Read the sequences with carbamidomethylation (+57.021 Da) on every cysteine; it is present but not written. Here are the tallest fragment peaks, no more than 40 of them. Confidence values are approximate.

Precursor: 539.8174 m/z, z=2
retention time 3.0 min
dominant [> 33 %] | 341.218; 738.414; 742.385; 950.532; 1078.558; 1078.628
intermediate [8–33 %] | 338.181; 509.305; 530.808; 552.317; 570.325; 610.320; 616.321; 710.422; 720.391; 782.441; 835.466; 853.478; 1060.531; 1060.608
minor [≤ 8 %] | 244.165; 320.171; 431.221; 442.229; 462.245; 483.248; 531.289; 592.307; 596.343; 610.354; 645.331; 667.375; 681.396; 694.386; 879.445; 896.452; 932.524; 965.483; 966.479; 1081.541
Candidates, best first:
1. KPATATPAPPK (confidence 99%)
Mods: none; Chemical formula: C49H83N13O14; Calculated monoisotopic mass: 1077.6182 Da; Precursor mass error: +1.9 ppm; Bond coverage: 10 of 10; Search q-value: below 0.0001; Residues whose order the peaks leave open: none
Peak labels: 244.165 y2, 341.218 y3, 442.229 internal PATAT, 509.305 y5, 530.808 p-H2O(2+), 552.317 b6-H2O, 570.325 b6, 610.354 y6, 667.375 b7, 681.396 y7, 710.422 a8, 738.414 b8, 782.441 y8, 835.466 b9, 853.478 y9, 932.524 b10, 950.532 y10, 1078.628 p

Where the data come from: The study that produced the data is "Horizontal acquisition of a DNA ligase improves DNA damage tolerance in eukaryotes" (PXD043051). Sample organism: Adineta vaga. Protein cleavage by trypsin. Data acquired on timsTOF Pro.